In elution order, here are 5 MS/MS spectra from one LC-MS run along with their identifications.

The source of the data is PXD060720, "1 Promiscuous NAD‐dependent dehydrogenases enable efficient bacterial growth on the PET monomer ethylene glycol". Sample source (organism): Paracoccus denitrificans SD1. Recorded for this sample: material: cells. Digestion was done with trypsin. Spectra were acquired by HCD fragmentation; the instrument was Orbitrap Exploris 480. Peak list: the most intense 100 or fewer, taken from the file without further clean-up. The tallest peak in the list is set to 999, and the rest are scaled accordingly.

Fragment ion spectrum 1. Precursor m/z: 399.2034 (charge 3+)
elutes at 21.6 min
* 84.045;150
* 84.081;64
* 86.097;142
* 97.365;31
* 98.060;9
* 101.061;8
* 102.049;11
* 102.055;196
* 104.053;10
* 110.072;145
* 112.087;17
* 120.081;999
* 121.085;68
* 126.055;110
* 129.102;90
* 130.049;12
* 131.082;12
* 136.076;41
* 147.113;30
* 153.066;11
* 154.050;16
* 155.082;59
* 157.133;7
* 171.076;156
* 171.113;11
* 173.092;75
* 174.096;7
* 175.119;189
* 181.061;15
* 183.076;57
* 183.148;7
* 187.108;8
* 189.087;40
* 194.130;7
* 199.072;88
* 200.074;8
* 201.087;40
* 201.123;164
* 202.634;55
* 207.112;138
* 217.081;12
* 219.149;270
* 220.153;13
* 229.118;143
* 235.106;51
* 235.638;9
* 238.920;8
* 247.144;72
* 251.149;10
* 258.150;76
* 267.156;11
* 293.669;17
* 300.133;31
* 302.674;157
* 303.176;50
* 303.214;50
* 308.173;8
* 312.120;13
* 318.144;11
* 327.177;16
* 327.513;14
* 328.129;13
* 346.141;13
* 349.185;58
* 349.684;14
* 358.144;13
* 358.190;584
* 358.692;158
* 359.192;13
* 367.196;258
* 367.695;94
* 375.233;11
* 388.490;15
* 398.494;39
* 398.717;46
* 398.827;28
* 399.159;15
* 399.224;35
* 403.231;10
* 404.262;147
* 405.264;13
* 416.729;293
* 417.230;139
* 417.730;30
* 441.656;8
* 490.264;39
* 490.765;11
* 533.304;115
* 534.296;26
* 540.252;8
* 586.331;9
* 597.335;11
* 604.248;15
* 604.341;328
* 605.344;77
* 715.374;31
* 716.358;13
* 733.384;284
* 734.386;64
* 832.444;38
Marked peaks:
- 175.119: y(1)
- 303.214: y(2)
- 404.262: y(3)
- 202.634: y(3)^2
- 533.304: y(4)
- 267.156: y(4)^2
- 604.341: y(5)
- 302.674: y(5)^2
- 733.384: y(6)
- 367.196: y(6)^2
- 832.444: y(7)
- 416.729: y(7)^2
- 490.264: y(8)^2
- 327.177: y(8)^3
- 217.081: b(2)
- 258.150: y(4)-H2O^2
- 586.331: y(5)-H2O
- 293.669: y(5)-H2O^2
- 715.374: y(6)-H2O
- 716.358: y(6)-NH3
- 358.190: y(6)-H2O^2
- 199.072: b(2)-H2O
- 346.141: b(3)-H2O
- 102.055: a(1)
- 189.087: a(2)
- 173.092: internal-EA-CO
- 183.076: internal-EA-H2O
- 201.087: internal-EA
- 201.123: internal-VE-CO
- 207.112: internal-SF-CO
- 219.149: internal-FV-CO
- 229.118: internal-VE
- 235.106: internal-SF
- 247.144: internal-FV
- 359.192: internal-ETK
- 84.045: imm(E-H2O)
- 84.081: imm(K-NH3)
- 112.087: imm(R-NH3)
- 120.081: imm(F)
- 121.085: imm(F)+i
- 174.096: internal-EA-CO+i
- 200.074: b(2)-H2O+i
- 220.153: internal-FV-CO+i
- 303.176: y(5)^2+i
- 327.513: y(8)^3+i
- 358.692: y(6)-H2O^2+i
- 367.695: y(6)^2+i
- 405.264: y(3)+i
- 417.230: y(7)^2+i
- 417.730: y(7)^2+2i
- 490.765: y(8)^2+i
- 605.344: y(5)+i
- 734.386: y(6)+i
Interpretation: ESFVEAETKR
Confidence in the match: secure
Monoisotopic mass: 1194.5881 Da
Explained intensity: 81%
Backbone bonds with an ion: 8 of 9
Residues the ladder does not order: E1-S2

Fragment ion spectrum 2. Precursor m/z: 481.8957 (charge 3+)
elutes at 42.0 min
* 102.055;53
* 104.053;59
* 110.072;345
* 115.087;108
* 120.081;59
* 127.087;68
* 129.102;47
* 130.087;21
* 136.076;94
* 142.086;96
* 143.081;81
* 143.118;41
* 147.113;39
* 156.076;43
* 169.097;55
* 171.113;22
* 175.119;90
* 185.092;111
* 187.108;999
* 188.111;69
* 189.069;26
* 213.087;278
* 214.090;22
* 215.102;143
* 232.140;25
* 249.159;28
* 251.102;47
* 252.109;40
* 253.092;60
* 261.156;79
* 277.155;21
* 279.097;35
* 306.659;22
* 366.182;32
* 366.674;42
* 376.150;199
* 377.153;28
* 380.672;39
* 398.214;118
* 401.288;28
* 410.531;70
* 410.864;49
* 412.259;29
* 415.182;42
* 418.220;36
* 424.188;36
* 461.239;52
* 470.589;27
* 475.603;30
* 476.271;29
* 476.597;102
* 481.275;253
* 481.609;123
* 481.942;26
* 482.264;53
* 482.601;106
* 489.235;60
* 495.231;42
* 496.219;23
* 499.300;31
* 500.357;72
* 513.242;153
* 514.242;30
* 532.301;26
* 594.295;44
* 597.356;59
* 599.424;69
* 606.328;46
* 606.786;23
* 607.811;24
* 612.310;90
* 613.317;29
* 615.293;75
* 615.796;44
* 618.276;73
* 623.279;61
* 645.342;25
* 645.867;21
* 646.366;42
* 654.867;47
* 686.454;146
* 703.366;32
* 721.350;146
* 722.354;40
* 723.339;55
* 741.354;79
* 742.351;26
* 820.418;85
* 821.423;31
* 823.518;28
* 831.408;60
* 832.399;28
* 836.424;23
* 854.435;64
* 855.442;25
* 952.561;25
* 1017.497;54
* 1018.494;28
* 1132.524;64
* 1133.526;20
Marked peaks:
- 147.113: y(1)
- 261.156: y(2)
- 398.214: y(3)
- 513.242: y(4)
- 612.310: y(5)
- 306.659: y(5)^2
- 741.354: y(6)
- 854.435: y(7)
- 1017.497: y(8)
- 1132.524: y(9)
- 615.293: y(10)^2
- 410.531: y(10)^3
- 215.102: b(2)
- 129.102: y(1)-H2O
- 130.087: y(1)-NH3
- 495.231: y(4)-H2O
- 496.219: y(4)-NH3
- 594.295: y(5)-H2O
- 723.339: y(6)-H2O
- 836.424: y(7)-H2O
- 606.786: y(10)-NH3^2
- 187.108: a(2)
- 185.092: internal-PD-CO
- 213.087: internal-PD
- 249.159: internal-YL-CO
- 251.102: internal-DY-CO
- 252.109: internal-HN
- 253.092: internal-DH
- 277.155: internal-YL
- 279.097: internal-DY
- 376.150: internal-PDY
- 489.235: internal-PDYL
- 618.276: internal-PDYLE
- 102.055: imm(E)
- 110.072: imm(H)
- 136.076: imm(Y)
- 188.111: a(2)+i
- 214.090: internal-PD+i
- 377.153: internal-PDY+i
- 410.864: y(10)^3+i
- 514.242: y(4)+i
- 613.317: y(5)+i
- 615.796: y(10)^2+i
- 742.351: y(6)+i
- 855.442: y(7)+i
- 1018.494: y(8)+i
- 1133.526: y(9)+i
Interpretation: DVPDYLEVDHNK
Confidence in the match: secure
Monoisotopic mass: 1442.6678 Da
Explained intensity: 58%
Backbone bonds with an ion: 10 of 11
Residues the ladder does not order: D1-V2

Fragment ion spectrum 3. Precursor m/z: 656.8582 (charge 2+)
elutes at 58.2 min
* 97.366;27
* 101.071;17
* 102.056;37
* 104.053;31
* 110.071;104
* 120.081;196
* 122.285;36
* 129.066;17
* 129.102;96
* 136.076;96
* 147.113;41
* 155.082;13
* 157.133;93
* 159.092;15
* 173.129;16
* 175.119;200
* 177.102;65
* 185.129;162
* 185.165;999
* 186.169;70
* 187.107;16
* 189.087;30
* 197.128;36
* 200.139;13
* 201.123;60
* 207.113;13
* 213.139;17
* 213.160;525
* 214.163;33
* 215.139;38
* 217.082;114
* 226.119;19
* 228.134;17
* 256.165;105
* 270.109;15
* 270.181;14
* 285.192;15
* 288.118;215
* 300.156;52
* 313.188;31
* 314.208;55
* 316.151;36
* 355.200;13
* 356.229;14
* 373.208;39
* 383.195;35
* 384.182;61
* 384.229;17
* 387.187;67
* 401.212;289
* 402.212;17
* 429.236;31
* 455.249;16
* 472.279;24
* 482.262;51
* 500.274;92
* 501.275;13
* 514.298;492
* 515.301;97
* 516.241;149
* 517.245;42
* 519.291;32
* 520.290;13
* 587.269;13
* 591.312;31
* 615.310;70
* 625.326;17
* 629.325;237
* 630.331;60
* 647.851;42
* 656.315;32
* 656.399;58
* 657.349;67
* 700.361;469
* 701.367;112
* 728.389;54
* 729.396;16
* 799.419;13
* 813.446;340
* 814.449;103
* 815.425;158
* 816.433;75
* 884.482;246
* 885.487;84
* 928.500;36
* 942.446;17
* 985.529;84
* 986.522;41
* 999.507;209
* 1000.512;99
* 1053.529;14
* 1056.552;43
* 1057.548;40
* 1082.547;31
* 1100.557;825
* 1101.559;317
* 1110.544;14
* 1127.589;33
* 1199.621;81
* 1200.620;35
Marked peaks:
- 175.119: y(1)
- 401.212: y(3)
- 514.298: y(4)
- 629.325: y(5)
- 700.361: y(6)
- 813.446: y(7)
- 884.482: y(8)
- 999.507: y(9)
- 1100.557: y(10)
- 1199.621: y(11)
- 213.160: b(2)
- 314.208: b(3)
- 429.236: b(4)
- 500.274: b(5)
- 799.419: b(8)
- 1082.547: y(10)-H2O
- 591.312: y(11)-H2O^2
- 482.262: b(5)-H2O
- 185.165: a(2)
- 472.279: a(5)
- 647.851: parent-H2O^2
- 157.133: internal-AL-CO
- 173.129: internal-VT-CO
- 185.129: internal-AL
- 189.087: internal-TD-CO
- 201.123: internal-VT
- 217.082: internal-TD
- 256.165: internal-ALA
- 270.109: internal-TDA-H2O
- 288.118: internal-TDA
- 300.156: internal-DAL
- 316.151: internal-VTD
- 387.187: internal-VTDA
- 102.056: imm(E)
- 186.169: a(2)+i
- 214.163: b(2)+i
- 402.212: y(3)+i
- 501.275: b(5)+i
- 515.301: y(4)+i
- 630.331: y(5)+i
- 701.367: y(6)+i
- 814.449: y(7)+i
- 885.487: y(8)+i
- 1000.512: y(9)+i
- 1101.559: y(10)+i
- 1200.620: y(11)+i
Interpretation: IVTDALADLPER
Confidence in the match: secure
Monoisotopic mass: 1311.7034 Da
Explained intensity: 76%
Backbone bonds with an ion: 10 of 11
Residues the ladder does not order: P10-E11

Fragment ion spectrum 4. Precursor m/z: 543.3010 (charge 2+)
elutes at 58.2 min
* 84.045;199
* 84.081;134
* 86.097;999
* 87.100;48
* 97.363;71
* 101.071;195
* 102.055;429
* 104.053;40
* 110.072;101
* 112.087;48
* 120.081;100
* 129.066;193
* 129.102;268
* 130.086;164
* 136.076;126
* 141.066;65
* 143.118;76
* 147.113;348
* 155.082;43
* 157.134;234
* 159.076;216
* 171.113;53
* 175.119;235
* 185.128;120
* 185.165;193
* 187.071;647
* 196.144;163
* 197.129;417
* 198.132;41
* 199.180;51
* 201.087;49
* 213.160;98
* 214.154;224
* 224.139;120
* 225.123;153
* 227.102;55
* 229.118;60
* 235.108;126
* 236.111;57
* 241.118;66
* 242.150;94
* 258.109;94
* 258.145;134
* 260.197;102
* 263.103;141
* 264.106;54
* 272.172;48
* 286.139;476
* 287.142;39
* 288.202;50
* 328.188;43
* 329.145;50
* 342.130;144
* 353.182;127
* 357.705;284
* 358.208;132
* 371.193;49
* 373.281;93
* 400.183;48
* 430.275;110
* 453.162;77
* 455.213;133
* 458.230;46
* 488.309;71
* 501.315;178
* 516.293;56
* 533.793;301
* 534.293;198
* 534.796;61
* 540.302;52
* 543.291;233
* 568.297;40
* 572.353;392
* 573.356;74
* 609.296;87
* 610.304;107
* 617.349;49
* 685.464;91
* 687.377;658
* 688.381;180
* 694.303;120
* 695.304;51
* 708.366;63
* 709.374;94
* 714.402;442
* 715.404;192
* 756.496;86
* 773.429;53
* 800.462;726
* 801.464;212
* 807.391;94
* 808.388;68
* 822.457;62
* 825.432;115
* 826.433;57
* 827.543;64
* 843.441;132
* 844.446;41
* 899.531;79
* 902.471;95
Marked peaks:
- 175.119: y(1)
- 288.202: y(2)
- 430.275: y(4)
- 501.315: y(5)
- 572.353: y(6)
- 687.377: y(7)
- 800.462: y(8)
- 899.531: y(9)
- 187.071: b(2)
- 286.139: b(3)
- 159.076: a(2)
- 258.145: a(3)
- 258.109: internal-DAA
- 328.188: internal-VLD
- 329.145: internal-DAAA
- 86.097: imm(L/I)
- 112.087: imm(R-NH3)
- 87.100: imm(L/I)+i
- 287.142: b(3)+i
- 573.356: y(6)+i
- 688.381: y(7)+i
- 801.464: y(8)+i
Interpretation: DAVLDAAAALR
Confidence in the match: secure
Monoisotopic mass: 1084.5877 Da
Explained intensity: 37%
Backbone bonds with an ion: 8 of 10
Residues the ladder does not order: D1-A2
Further peaks fit a co-eluting peptide: QLEPEDLLK (2+, m/z 542.80): y(1) 147.113, b(2) 242.150, y(2) 260.197, b(3) 371.193, y(3) 373.281, y(4) 488.309, y(5) 617.349, y(6) 714.402, y(7) 843.441

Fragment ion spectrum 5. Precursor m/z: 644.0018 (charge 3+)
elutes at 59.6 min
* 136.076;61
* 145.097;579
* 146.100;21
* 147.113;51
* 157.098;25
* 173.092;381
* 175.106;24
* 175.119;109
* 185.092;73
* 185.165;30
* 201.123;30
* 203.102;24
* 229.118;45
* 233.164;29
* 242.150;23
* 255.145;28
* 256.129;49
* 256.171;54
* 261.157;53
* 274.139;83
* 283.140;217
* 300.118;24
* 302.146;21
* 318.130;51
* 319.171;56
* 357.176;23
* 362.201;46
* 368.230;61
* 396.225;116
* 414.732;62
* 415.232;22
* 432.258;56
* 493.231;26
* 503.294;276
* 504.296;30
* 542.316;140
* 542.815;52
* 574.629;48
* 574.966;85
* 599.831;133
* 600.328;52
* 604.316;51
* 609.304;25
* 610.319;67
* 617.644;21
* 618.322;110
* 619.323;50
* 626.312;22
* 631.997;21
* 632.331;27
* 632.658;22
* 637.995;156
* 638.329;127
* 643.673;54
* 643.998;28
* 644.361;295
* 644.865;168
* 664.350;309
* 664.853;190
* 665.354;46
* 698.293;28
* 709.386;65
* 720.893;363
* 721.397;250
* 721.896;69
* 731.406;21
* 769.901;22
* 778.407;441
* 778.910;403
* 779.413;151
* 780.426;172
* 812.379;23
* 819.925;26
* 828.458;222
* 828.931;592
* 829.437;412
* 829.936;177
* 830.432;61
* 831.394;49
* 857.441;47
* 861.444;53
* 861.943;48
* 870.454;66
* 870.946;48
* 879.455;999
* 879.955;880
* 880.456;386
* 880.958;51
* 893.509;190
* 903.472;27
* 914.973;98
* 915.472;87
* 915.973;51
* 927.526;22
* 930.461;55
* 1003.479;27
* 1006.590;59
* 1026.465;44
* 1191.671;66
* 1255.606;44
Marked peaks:
- 175.119: y(1)
- 319.171: y(3)
- 432.258: y(4)
- 503.294: y(5)
- 618.322: y(6)
- 731.406: y(7)
- 828.458: y(8)
- 414.732: y(8)^2
- 927.526: y(9)
- 542.316: y(10)^2
- 599.831: y(11)^2
- 664.350: y(12)^2
- 720.893: y(13)^2
- 778.407: y(14)^2
- 828.931: y(15)^2
- 879.455: y(16)^2
- 914.973: y(17)^2
- 610.319: y(17)^3
- 173.092: b(2)
- 274.139: b(3)
- 302.146: y(3)-NH3
- 769.901: y(14)-NH3^2
- 819.925: y(15)-H2O^2
- 870.454: y(16)-H2O^2
- 256.129: b(3)-H2O
- 357.176: b(4)-H2O
- 493.231: b(9)-H2O^2
- 145.097: a(2)
- 637.995: parent-H2O^3
- 643.998: parent^3
- 175.106: internal-TT-CO
- 185.092: internal-TT-H2O
- 201.123: internal-DI-CO
- 203.102: internal-TT
- 229.118: internal-DI
- 242.150: internal-ALG
- 300.118: internal-TTD-H2O
- 318.130: internal-TTD
- 146.100: a(2)+i
- 415.232: y(8)^2+i
- 504.296: y(5)+i
- 542.815: y(10)^2+i
- 600.328: y(11)^2+i
- 619.323: y(6)+i
- 638.329: parent-H2O^3+i
- 664.853: y(12)^2+i
- 665.354: y(12)^2+2i
- 721.397: y(13)^2+i
- 721.896: y(13)^2+2i
- 778.910: y(14)^2+i
- 779.413: y(14)^2+2i
- 829.437: y(15)^2+i
- 829.936: y(15)^2+2i
- 830.432: y(15)^2+3i
- 879.955: y(16)^2+i
- 880.456: y(16)^2+2i
- 880.958: y(16)^2+3i
- 915.472: y(17)^2+i
- 915.973: y(17)^2+2i
Interpretation: TATTDIEDRVPLDALGSR
Confidence in the match: secure
Monoisotopic mass: 1928.9803 Da
Explained intensity: 78%
Backbone bonds with an ion: 16 of 17
Residues the ladder does not order: G16-S17